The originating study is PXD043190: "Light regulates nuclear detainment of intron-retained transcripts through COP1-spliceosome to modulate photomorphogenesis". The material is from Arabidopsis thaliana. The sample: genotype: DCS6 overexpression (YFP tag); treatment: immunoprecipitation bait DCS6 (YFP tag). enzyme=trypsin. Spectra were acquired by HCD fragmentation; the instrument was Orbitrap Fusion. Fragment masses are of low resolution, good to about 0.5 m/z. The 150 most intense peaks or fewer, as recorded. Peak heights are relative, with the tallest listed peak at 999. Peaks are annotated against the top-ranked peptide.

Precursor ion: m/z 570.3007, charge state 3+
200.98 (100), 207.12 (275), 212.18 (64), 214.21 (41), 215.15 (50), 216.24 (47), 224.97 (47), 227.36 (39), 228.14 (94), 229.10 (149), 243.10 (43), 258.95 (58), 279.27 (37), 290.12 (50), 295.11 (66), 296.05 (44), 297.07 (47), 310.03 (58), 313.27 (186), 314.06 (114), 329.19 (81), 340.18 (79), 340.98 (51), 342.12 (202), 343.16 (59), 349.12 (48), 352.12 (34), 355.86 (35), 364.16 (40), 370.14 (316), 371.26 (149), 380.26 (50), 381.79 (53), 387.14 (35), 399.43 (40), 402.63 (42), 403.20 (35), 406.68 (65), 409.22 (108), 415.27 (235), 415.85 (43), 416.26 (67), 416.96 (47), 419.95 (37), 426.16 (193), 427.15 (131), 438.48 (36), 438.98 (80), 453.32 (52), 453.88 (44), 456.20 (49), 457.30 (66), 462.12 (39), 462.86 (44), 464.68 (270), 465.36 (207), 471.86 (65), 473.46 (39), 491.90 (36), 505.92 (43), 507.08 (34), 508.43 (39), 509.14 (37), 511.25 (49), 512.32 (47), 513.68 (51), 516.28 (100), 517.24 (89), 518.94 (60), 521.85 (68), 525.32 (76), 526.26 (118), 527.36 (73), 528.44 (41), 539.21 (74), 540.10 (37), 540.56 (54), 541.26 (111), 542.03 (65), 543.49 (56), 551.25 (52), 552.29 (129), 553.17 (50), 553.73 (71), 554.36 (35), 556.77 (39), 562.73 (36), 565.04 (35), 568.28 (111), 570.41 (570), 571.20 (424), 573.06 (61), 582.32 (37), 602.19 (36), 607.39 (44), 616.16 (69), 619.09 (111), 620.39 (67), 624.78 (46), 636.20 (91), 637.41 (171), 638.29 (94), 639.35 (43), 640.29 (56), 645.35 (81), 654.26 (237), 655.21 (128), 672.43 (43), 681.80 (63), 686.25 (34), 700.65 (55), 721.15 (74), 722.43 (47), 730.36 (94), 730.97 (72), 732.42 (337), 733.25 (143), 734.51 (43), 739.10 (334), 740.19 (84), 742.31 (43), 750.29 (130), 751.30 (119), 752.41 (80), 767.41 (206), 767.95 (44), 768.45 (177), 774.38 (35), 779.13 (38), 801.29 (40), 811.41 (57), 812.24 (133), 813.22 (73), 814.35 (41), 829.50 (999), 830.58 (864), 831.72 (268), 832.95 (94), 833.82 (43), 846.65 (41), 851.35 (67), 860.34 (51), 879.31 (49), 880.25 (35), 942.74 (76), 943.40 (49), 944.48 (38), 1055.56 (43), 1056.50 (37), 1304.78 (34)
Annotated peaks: b2 228.14 | y2 290.12 | b3 342.12 | y3 403.20 | y7++ 415.27 | y4 516.28 | b5 526.26 | y5 645.35 | b6 654.26 | b6 isotope 655.21 | y6 732.42 | y6 isotope 733.25 | b7 767.41 | y7 829.50 | y9 1055.56
Interpretation: [Acetyl]-ANNPSQLLPSELIDR, 99%
Modified residues: acetylation on the N-terminus; Formula: C73H121N21O26; Share of listed intensity explained: 21%; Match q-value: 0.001; From protein: Sm-like protein LSM5 (LSM5, Q9FKB0); Position in protein: 2-16; Measured neutral mass: 1707.880 Da